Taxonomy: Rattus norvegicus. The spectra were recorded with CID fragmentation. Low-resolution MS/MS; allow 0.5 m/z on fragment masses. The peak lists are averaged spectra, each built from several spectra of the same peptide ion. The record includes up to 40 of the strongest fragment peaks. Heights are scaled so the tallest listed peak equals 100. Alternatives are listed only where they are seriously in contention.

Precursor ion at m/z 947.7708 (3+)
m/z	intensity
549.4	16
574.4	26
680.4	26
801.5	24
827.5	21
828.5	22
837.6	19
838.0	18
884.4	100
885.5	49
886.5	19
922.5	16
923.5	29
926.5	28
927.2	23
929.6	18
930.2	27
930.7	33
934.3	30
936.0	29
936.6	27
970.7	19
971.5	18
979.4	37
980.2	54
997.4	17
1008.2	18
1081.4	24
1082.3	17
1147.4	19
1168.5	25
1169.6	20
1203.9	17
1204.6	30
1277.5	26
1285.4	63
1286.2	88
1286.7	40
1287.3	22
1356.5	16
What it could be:
- FGDIHIYEFYASTEGNIGFMNYPR (highly likely)
Elemental formula: C132H181N31O38S; Backbone bonds with an ion: 9 of 23; Protein: Long-chain fatty acid transport protein 2 (Slc27a2, P97524); Residues: 353-376; Organism: Rattus norvegicus
Peaks accounted for:
549.4 → y4
680.4 → y5
827.5 → y6
828.5 → b14-H2O++ or b7-H2O
837.6 → b14++
884.4 → y7
885.5 → y7 isotope
934.3 → y16++
979.4 → b17++ or y8-H2O
997.4 → y8
1008.2 → b18++
1081.4 → b19++
1147.4 → b20++
1168.5 → y10
1169.6 → y10 isotope
1203.9 → b21++
1285.4 → b10 or b22++
1356.5 → b11